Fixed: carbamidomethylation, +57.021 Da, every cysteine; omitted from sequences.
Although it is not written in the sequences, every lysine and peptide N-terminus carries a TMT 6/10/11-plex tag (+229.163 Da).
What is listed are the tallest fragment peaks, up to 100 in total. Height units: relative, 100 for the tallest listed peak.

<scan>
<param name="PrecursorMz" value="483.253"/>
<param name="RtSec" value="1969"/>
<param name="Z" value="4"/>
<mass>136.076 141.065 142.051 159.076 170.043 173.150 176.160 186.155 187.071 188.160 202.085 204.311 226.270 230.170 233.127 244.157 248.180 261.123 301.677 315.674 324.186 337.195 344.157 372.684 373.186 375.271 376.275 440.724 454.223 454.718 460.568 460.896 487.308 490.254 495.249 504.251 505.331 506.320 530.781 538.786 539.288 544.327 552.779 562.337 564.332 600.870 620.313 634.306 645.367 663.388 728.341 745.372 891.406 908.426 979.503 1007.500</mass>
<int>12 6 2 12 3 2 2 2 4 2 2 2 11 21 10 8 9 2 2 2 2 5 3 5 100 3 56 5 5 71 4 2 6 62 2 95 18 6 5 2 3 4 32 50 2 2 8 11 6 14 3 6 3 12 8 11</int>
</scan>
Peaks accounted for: 376.275 y1 +K | 562.337 y3 +GE | 663.388 y4 +T | 315.674 b3^2+ +DRE | 745.372 b4 +D | 373.186 b4^2+ | 908.426 b5 +Y | 454.718 b5^2+ | 1007.500 b6 +V | 504.251 b6^2+ | 552.779 b7^2+ +P | 634.306 b8^2+ +Y | 487.308 y2-18 | 244.157 y2-18^2+ | 544.327 y3-18 | 645.367 y4-18 | 728.341 b4-17 | 891.406 b5-17 | 495.249 b6-18^2+ | 979.503 a6 | 141.065 int. TG-18 | 159.076 int. TG | 187.071 int. GE | 233.127 int. PY-28 | 261.123 int. PY | 136.076 immonium Y | 230.170 intact tag
Candidates:
* DREDYVPYTGEK: confident, 99%
Mods: only the fixed ones | Calculated mass: 1928.9886 Da | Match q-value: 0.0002 | Protein: Tropomodulin-3 (TMOD3, Q9NYL9) | Species: Homo sapiens | Order not fixed by the main ion series: D1-E3, G10-E11

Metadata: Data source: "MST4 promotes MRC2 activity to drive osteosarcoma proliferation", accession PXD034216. Species: Homo sapiens. The sample: strain: SaOS-2; material: osteosarcoma cells; tmt mix: MST4 overexpression and empty vector control, three replicates each. Proteolysis: trypsin. The mass spectrometer used was Orbitrap Fusion, with HCD as the fragmentation method.